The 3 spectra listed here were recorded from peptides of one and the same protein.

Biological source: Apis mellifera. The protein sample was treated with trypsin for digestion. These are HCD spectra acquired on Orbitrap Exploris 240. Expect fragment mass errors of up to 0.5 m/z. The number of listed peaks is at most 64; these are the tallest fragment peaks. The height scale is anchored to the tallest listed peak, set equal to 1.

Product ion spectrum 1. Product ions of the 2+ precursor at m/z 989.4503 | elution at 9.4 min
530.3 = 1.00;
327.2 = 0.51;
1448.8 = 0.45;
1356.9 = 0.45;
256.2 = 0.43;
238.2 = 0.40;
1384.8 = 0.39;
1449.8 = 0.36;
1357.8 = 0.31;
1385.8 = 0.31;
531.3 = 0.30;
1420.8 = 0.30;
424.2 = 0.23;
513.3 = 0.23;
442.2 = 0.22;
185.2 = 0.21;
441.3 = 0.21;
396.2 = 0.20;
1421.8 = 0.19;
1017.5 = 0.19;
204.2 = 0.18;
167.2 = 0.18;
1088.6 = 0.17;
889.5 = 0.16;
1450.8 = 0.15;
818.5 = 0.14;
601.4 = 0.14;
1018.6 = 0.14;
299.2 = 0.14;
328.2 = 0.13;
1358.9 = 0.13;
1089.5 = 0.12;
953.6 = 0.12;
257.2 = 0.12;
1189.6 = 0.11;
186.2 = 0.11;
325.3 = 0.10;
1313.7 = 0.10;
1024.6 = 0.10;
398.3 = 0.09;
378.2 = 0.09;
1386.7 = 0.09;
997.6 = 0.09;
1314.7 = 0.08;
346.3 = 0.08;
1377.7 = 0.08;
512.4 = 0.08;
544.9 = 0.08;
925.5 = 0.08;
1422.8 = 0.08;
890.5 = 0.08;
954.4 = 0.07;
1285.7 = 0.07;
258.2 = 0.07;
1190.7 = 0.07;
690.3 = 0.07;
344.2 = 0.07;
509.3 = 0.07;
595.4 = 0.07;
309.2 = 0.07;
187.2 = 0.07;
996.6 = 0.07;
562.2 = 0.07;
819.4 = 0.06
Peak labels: 530.3 [y6], 1448.8 [b13], 1449.8 [b13 isotope], 531.3 [y6 isotope], 513.3 [y6-NH3], 1017.5 [b8], 204.2 [y2], 1088.6 [b9], 889.5 [b7], 818.5 [b6], 601.4 [y7], 1018.6 [b8 isotope], 1189.6 [b10], 346.3 [y4], 1377.7 [b12], 544.9 [b9++], 1190.7 [b10 isotope], 690.3 [b5], 595.4 [b10++], 562.2 [b4], 819.4 [b6 isotope]
Candidates:
* M(+15.99)REEQQAQATTSAPSAANA: 0.99

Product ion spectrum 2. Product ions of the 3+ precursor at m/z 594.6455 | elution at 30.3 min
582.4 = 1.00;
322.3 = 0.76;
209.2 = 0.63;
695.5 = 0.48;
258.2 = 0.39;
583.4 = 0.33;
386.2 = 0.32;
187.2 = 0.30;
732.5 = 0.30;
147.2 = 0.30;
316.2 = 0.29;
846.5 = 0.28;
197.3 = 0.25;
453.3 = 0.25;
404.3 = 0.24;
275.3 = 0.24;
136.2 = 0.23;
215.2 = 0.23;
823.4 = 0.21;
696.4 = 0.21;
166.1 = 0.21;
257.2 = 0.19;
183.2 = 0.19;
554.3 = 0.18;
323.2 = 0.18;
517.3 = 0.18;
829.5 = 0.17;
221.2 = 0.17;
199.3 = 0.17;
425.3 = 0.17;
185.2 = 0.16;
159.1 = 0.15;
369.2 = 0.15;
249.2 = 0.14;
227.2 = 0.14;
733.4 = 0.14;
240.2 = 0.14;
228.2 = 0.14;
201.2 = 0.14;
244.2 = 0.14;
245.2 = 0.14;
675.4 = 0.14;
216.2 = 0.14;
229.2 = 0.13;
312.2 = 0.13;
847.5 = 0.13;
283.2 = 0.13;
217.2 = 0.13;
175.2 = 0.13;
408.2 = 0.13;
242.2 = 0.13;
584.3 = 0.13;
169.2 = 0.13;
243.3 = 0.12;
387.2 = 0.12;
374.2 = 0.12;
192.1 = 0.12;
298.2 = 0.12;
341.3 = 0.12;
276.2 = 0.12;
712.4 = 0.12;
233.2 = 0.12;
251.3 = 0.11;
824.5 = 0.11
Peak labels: 582.4 [b5], 322.3 [b3], 209.2 [b2], 695.5 [b6], 258.2 [y2-NH3], 583.4 [b5 isotope], 386.2 [y3-H2O], 732.5 [y7], 147.2 [y1], 846.5 [y8], 453.3 [b4], 404.3 [y3], 275.3 [y2], 823.4 [b7], 696.4 [b6 isotope], 257.2 [y2-H2O], 554.3 [b10++ or a5], 517.3 [y4], 425.3 [a4], 227.2 [b4++], 733.4 [y7 isotope], 675.4 [y6], 847.5 [y8 isotope], 824.5 [b7 isotope]
Candidates:
* AHIMEIQLNGGTIEQK: 0.99

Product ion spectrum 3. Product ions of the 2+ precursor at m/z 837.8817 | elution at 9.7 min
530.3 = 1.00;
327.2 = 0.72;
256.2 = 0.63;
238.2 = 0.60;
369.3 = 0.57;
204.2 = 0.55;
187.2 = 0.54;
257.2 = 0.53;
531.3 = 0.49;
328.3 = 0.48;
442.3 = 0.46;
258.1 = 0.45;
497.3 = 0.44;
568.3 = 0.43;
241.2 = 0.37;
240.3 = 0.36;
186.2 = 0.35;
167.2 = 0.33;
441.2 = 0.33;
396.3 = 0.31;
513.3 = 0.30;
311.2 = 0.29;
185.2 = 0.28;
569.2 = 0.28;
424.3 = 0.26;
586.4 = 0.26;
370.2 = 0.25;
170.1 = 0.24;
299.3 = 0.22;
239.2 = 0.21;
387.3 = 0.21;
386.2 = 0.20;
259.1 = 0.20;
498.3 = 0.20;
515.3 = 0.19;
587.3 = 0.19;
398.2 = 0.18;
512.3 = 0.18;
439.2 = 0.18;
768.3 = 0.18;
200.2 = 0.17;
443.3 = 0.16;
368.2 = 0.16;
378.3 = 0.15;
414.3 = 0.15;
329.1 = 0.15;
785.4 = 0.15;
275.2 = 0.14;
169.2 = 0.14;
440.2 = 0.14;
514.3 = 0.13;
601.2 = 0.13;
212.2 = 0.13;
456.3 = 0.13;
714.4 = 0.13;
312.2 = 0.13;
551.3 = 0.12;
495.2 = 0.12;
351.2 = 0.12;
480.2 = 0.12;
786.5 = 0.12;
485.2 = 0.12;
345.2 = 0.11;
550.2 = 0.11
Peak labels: 530.3 [y6], 204.2 [y2], 568.3 [b5-H2O], 241.2 [b2-H2O], 586.4 [b5], 387.3 [b3], 515.3 [b4], 512.3 [y6-H2O], 768.3 [b7-NH3], 785.4 [b7], 275.2 [y3], 601.2 [y7], 714.4 [b6]
Candidates:
* EEQQAQATTSAPSAANA: 0.99

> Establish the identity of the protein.
60S ribosomal protein L3 (LOC552445, A0A7M7TG21).

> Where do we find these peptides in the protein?
AHIMEIQLNGGTIEQK (178-193), MREEQQAQATTSAPSAANA (397-415), EEQQAQATTSAPSAANA (399-415).

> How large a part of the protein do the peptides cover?
Of 415 residues, they cover 35 (8%).